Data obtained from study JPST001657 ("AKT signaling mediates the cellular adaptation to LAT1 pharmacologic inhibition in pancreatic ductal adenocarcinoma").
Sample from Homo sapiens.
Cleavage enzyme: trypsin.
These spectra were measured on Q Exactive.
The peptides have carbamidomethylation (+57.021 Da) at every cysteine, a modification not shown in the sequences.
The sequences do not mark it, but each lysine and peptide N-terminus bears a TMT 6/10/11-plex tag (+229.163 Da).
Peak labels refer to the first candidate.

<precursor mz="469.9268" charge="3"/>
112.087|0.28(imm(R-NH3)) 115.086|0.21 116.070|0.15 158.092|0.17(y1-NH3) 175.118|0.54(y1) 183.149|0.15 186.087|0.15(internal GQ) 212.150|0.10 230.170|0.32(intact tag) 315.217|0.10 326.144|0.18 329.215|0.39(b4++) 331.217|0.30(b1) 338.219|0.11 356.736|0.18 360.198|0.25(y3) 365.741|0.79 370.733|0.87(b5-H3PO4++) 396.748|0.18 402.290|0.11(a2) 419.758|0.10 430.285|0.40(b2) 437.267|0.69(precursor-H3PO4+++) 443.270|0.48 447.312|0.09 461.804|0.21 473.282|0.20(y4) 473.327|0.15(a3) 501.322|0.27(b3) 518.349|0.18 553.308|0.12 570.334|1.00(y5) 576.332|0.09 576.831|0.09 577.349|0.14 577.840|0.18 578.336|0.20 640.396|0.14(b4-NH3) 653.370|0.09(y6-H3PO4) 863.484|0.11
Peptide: TVART(ph)PLGQR
Confidence: secure
Also possible: none in contention
Modifications: phosphorylation on T5; Formula: C54[13C]4H104N18[15N]O19P; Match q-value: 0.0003; Organism: Homo sapiens; Order not shown by the fragments: G8-Q9